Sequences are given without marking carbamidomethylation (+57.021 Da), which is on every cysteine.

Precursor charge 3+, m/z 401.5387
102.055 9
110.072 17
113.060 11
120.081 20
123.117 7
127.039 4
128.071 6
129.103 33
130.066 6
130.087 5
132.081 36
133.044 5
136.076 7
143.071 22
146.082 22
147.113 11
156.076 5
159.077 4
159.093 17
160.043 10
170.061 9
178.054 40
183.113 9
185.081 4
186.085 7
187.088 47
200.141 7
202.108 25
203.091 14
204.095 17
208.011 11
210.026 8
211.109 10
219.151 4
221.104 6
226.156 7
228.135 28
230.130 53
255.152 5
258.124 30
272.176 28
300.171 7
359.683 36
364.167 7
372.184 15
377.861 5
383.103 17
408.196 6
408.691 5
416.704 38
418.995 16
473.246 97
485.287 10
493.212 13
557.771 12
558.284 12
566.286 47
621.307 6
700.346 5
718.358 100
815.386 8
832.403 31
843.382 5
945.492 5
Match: AWINPKEGCK
Estimated confidence: 99%
Alternatives: none
Modifications: only the fixed ones | Molecular formula: C53H83N15O15S | Precursor error: +2.4 ppm | Protein match: Retinoic acid receptor responder protein 1 (RARRES1, P49788) | Residues: 91-100 | Taxon: Homo sapiens | Neutral mass: 1201.594 Da
Labelled peaks:
102.055 9 immonium E
110.072 17 ?
113.060 11 ?
120.081 20 ?
123.117 7 ?
127.039 4 ?
128.071 6 ?
129.103 33 y1-H2O
130.066 6 ?
130.087 5 y1-NH3
132.081 36 ?
133.044 5 immonium C(cam)
136.076 7 ?
143.071 22 ?
146.082 22 ?
147.113 11 y1
156.076 5 ?
159.077 4 ?
159.093 17 immonium W
160.043 10 ?
170.061 9 ?
178.054 40 ?
183.113 9 ?
185.081 4 ?
186.085 7 ?
187.088 47 ?
200.141 7 internal IN-CO
202.108 25 ?
203.091 14 ?
204.095 17 ?
208.011 11 ?
210.026 8 ?
211.109 10 ?
219.151 4 ?
221.104 6 ?
226.156 7 internal PK
228.135 28 internal IN
230.130 53 a2
255.152 5 ?
258.124 30 b2
272.176 28 internal WI-CO
300.171 7 internal WI
359.683 36 y6^2
364.167 7 y3
372.184 15 ?
377.861 5 y9^3
383.103 17 ?
408.196 6 y7-NH3^2
408.691 5 ?
416.704 38 y7^2
418.995 16 ?
473.246 97 y8^2
485.287 10 ?
493.212 13 y4
557.771 12 y9-NH3^2
558.284 12 ?
566.286 47 y9^2
621.307 6 y5
700.346 5 y6-H2O
718.358 100 y6
815.386 8 ?
832.403 31 y7
843.382 5 ?
945.492 5 y8

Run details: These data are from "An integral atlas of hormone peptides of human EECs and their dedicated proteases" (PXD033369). The sample was obtained from Homo sapiens. Conditions of this sample: genotype: wild type. Sample preparation did not include digestion with a protease. Instrument for these spectra: Orbitrap Exploris 480.